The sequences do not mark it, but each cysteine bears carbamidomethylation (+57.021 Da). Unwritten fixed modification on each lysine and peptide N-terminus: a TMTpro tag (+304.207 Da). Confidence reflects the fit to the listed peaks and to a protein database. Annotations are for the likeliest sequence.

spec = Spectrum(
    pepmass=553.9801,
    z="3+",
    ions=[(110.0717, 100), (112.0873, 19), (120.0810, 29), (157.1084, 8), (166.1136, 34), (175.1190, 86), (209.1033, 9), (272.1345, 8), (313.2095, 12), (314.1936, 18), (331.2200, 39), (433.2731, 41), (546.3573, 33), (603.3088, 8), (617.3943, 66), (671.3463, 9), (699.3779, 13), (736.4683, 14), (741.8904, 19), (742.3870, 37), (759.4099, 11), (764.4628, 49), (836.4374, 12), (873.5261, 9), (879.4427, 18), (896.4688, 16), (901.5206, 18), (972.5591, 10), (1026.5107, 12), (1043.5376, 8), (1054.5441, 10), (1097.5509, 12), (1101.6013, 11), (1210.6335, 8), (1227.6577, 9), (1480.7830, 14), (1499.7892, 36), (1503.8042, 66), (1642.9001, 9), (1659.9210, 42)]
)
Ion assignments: imm. H (110.0717), imm. R-17 (112.0873), imm. F (120.0810), y1-18 (157.1084), y2^2+ (166.1136), y1 (175.1190), internal HA (209.1033), internal DR (272.1345), y2-18 (313.2095), y2-17 (314.1936), y2 (331.2200), b1 (433.2731), b2 (546.3573), b3 (617.3943), y5-17 (671.3463), a4 (736.4683), y6-17 (742.3870), y6 (759.4099), b4 (764.4628), a5 (873.5261), y7-17 (879.4427), y7 (896.4688), b5 (901.5206), b6 (972.5591), y8-17 (1026.5107), y8 (1043.5376), y9-17 (1097.5509), b7 (1101.6013), y10-17 (1210.6335), y10 (1227.6577), p (1659.9210)
Likeliest peptide: QIAFHAELDRR, probability 0.99
Elemental formula: C67[13C]7H119N21[15N]2O20; Calculated monoisotopic mass: 1658.9177 Da; Share of listed intensity explained: 81%; Source protein: DCC-interacting protein 13-alpha (APPL1, A0A9F2WJC9); Taxon: Python bivittatus; Precursor neutral mass: 1658.918 Da; Order taken from the database: L8-D9

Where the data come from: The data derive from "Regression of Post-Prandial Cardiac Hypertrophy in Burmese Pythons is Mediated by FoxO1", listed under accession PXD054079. Sample: Python bivittatus. Ventricle lysed in SDS buffer, reduced/alkylated, SP3 digestion with Lys-C/trypsin, TMTpro 16-plex labelling, high-pH reversed-phase fractionation into 12 fractions, nano C18 LC on Q Exactive HF-X, HCD MS2 data-dependent top-15. Recorded for this sample: material: heart ventricle tissue; mixed: pooled feeding timepoints (TMT multiplex). Proteins were proteolysed with trypsin. MS/MS acquired on Q Exactive HF-X. Fragment peaks have been charge-reduced to 1+ wherever their charge could be determined.